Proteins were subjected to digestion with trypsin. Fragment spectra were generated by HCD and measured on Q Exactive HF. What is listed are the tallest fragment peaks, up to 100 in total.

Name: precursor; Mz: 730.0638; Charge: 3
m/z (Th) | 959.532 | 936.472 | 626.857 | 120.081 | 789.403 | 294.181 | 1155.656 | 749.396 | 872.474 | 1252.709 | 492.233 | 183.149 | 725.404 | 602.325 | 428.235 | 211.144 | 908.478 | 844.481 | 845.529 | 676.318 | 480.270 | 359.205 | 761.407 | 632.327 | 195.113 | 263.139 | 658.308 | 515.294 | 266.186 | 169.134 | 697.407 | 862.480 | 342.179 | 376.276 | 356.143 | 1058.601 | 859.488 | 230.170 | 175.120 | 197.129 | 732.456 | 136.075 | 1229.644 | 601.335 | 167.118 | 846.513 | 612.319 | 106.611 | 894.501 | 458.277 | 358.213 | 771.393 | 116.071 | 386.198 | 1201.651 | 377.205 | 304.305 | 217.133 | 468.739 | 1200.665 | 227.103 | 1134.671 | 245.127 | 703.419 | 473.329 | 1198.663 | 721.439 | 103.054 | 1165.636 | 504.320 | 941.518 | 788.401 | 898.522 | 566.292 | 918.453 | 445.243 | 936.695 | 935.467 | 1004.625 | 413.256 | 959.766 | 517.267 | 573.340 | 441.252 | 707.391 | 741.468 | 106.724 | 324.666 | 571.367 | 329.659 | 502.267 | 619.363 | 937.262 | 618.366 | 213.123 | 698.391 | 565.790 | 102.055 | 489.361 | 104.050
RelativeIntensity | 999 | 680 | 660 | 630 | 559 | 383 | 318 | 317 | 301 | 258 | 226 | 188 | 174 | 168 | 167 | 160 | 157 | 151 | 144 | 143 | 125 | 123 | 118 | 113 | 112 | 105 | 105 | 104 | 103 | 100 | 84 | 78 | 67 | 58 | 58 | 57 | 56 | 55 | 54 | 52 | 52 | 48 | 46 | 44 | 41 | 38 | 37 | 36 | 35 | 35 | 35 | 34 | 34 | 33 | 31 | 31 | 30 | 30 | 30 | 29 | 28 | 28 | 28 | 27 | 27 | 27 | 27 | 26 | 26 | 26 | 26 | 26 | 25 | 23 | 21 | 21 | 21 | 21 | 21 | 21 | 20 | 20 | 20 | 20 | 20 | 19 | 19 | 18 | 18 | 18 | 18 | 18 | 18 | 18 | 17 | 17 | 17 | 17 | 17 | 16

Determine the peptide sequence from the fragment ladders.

The precursor is at m/z 730.0638, its charge is 3+, and its neutral mass is 2187.170 Da.

y series, read from the C-terminus, beginning at water plus a proton (19.018):
y1 175.120: +156.102 = R
y3 359.205: +184.085 = perhaps P + S (order unknown)
y4 458.277: +99.072 = V
y5 515.294: +57.017 = G
y6 602.325: +87.031 = S
y7 749.396: +147.071 = F
y8 862.480: +113.084 = L/I
y9 959.532: +97.052 = P
y10 1058.601: +99.069 = V
y11 1155.656: +97.055 = P
y12 1252.709: +97.053 = P
Gap from the last y ion to MH+: 935.47 = a stretch that the mass alone does not identify

b ions: N-terminus first, starting mass one proton (1.007):
b1 377.205: +376.198 = M(+15.99) with the terminal +229.16
b2 492.233: +115.028 = D
b4 676.318: +184.085 = perhaps P + S (order unknown)
b5 789.403: +113.085 = L/I
b6 936.472: +147.069 = F
b? 1229.644: +293.172 = perhaps H + R (order unknown)

These singly charged ions give only part of the sequence: [+229.1629]-M[+15.9949]D<184.085>LFPPVPLFSGV<184.085>R. Each L may be isoleucine.

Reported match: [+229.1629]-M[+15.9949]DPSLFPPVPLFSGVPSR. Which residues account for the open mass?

PS accounts for the 184.085 gap (calc. 184.085).
PS accounts for the 184.085 gap (calc. 184.085).
Total: 2187.160 Da calculated, 2187.170 Da from the precursor.

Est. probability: 99%
Assignments:
959.532  y9
936.472  b6
626.857  y12++
120.081  imm F
789.403  b5
294.181  int. PPV
1155.656  y11
749.396  y7
872.474  b6-CH4SO
1252.709  y12
492.233  b2
183.149  int. PL-CO
725.404  b5-CH4SO
602.325  y6
428.235  b2-CH4SO
211.144  int. PL
908.478  a6
676.318  b4
480.270  y9++
359.205  y3
761.407  a5
195.113  int. PP
658.308  b4-H2O
515.294  y5
169.134  int. PV-CO
862.480  y8
342.179  y3-NH3
1058.601  y10
230.170  intact tag
175.120  y1
197.129  int. PV
1229.644  b9
601.335  int. PLFSGV
167.118  int. PP-CO
612.319  b4-CH4SO
458.277  y4
358.213  int. LFP
771.393  b5-H2O
1201.651  a9
377.205  b1
245.127  y2-NH3
504.320  int. PPVPL
941.518  y9-H2O
918.453  b6-H2O
445.243  int. PSLF
441.252  int. FPPV
502.267  int. PLFSG